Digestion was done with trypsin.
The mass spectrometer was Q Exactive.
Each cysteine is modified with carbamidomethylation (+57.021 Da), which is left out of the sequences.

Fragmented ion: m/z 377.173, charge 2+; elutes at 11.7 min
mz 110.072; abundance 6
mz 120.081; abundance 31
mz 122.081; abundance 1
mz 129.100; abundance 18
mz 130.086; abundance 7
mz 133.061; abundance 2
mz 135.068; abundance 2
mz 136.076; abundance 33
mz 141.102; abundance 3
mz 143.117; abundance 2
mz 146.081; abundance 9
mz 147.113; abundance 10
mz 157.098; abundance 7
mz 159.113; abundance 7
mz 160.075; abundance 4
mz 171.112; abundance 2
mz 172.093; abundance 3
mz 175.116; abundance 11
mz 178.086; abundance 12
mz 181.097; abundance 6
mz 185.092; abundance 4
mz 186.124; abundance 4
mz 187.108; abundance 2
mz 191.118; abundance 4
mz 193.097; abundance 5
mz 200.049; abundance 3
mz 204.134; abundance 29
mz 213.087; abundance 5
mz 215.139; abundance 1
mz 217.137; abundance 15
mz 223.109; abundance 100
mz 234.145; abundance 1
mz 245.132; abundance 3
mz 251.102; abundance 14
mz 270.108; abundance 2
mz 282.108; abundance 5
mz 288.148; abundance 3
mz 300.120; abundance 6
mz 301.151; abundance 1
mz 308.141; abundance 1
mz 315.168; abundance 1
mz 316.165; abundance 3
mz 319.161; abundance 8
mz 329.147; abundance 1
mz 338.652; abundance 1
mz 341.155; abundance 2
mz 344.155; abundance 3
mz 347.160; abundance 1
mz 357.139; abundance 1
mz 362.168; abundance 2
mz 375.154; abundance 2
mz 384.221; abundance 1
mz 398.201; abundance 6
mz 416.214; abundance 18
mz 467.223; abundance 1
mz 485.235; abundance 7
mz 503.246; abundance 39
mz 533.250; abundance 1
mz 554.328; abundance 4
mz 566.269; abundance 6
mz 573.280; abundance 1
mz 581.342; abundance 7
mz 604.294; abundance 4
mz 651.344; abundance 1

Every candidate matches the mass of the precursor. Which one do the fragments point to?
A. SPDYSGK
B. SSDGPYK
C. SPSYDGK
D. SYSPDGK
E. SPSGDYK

SYSPDGK, listed as D. Match counts for b and y ions: 4 for A, 1 for B, 4 for C, 6 for D and 3 for E.

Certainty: 98%
Peak labels: 147.113 y(1) | 204.134 y(2) | 319.161 y(3) | 416.214 y(4) | 503.246 y(5) | 251.102 b(2) | 130.086 y(1)-NH3 | 186.124 y(2)-H2O | 187.108 y(2)-NH3 | 301.151 y(3)-H2O | 398.201 y(4)-H2O | 485.235 y(5)-H2O | 223.109 a(2) | 157.098 internal SP-CO | 185.092 internal SP | 213.087 internal PD | 270.108 internal PDG | 282.108 internal SPD-H2O | 300.120 internal SPD | 357.139 internal SPDG | 136.076 Imm-Y